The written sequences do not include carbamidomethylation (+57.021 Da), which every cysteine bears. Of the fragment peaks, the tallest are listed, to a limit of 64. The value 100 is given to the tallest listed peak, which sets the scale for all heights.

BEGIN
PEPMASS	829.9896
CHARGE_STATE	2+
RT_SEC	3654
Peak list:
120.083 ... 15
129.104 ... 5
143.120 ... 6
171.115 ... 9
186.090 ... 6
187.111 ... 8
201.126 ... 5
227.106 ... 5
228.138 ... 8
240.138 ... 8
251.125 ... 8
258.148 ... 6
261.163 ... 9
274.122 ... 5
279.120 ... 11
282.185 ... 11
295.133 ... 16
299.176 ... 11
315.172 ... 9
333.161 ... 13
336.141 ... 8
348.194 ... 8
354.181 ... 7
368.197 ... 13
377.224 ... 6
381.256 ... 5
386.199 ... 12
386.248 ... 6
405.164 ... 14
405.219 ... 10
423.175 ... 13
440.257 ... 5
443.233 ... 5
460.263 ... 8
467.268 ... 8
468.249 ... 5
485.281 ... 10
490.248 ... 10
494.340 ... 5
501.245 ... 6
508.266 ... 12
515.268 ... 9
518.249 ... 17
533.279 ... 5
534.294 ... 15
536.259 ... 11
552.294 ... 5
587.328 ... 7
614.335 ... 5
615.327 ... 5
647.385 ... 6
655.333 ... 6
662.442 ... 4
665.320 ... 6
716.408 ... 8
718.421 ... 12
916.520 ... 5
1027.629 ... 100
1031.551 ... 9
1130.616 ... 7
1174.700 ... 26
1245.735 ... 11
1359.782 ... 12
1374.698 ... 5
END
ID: VSINAFPVIALSVSNK
P(correct): 0.99
Other candidates: nothing close
Share of listed intensity explained: 49% | Bonds covered: 10 of 15 | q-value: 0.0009 | Precursor neutral mass: 1657.965 Da | Order taken from the database: V1-S2, P7-I9, S12-V13, N15-K16
Explained peaks: 120.083 is imm F, 129.104 is y1-H2O+, 187.111 is b2+, 261.163 is y2+, 282.185 is b3-H2O+, 299.176 is int. INA, 315.172 is int. SIN, 333.161 is int. NAF, 348.194 is y3+, 381.256 is int. PVIA, 467.268 is b5-H2O+, 468.249 is b5-NH3+, 485.281 is b5+, 494.340 is int. PVIAL, 534.294 is y5+, 614.335 is b6-H2O+, 615.327 is b6-NH3+, 647.385 is y6+, 718.421 is y7+, 1027.629 is y10+, 1174.700 is y11+, 1245.735 is y12+, 1359.782 is y13+

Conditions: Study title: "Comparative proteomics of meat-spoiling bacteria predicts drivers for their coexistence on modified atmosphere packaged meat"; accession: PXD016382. Sample details: material: bacterial cells; medium: meat simulation medium; time: exponential growth phase. The peptides come from proteins digested with trypsin. MS2 spectra: HCD, acquired on Q Exactive HF-X.